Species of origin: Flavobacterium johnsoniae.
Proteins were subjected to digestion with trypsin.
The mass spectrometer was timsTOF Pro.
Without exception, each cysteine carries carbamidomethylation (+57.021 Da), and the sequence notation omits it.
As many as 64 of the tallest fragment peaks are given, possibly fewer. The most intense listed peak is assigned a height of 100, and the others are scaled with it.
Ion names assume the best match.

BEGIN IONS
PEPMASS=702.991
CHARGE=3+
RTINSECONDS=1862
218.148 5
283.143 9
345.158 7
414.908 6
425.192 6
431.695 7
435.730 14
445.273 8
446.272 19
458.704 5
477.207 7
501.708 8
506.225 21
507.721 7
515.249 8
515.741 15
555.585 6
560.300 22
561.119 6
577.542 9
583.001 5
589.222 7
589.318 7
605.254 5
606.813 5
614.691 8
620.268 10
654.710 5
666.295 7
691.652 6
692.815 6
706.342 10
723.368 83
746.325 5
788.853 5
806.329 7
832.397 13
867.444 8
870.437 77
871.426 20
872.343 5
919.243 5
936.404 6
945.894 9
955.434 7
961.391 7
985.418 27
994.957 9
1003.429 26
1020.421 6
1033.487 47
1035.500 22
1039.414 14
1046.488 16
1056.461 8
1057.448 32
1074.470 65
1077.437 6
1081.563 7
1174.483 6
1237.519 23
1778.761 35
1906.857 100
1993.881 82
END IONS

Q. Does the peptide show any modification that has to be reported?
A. No, there is none to report.

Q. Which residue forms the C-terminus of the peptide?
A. Lysine (K).

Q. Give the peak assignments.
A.
218.148  y2
435.730  y7 2+
445.273  y4
458.704  b8 2+
506.225  internal YDLN
560.300  y5
692.815  b12 2+
706.342  y6-NH3
723.368  y6
870.437  y7
936.404  b16-H2O 2+
985.418  b9-H2O
1003.429  b9
1033.487  y8
1056.461  b10-H2O
1057.448  b10-NH3
1074.470  b10
1237.519  b11
1906.857  y16
1993.881  y17

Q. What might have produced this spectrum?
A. LSEDNKDNSAYFYDLNAK
Estimated probability: 0.99